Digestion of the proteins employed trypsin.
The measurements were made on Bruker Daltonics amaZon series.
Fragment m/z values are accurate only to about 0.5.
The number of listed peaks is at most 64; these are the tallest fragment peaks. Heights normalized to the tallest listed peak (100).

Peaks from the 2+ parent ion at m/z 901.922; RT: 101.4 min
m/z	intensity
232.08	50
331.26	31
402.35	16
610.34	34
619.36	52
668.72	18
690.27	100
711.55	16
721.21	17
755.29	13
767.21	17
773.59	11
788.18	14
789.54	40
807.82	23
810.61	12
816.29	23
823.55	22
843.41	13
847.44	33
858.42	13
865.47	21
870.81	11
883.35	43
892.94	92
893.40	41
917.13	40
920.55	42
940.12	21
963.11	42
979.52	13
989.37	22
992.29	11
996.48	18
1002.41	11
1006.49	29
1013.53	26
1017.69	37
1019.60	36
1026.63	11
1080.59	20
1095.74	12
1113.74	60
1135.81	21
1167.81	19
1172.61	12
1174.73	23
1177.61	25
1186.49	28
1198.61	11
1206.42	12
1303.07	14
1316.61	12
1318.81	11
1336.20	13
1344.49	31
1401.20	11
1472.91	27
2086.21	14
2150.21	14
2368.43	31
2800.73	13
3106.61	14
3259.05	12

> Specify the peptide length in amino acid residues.
Residues: 18.

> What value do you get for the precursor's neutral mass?
M = (m/z − 1.00728) × 2 = 1801.829 Da.

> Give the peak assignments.
y2 = 232.08 | y3 = 331.26 | y4 = 402.35 | y6 = 619.36 | y7 = 690.27 | y8 = 789.54 | y9 = 920.55 | y10 = 1019.60 | y16 2+ = 816.29 | b9 = 883.35 | b11 = 1113.74 | b13 = 1344.49 | b15 = 1472.91 | y10-NH3 = 1002.41 | b8-NH3 = 767.21 | b9-H2O = 865.47 | b10-H2O = 996.48 | b11-H2O = 1095.74 | y13-H2O or a13 = 1316.61 | precursor-H2O 2+ = 892.94

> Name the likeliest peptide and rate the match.
GNPTVEADVMVAC(cam)GAVGR
Match probability: 99%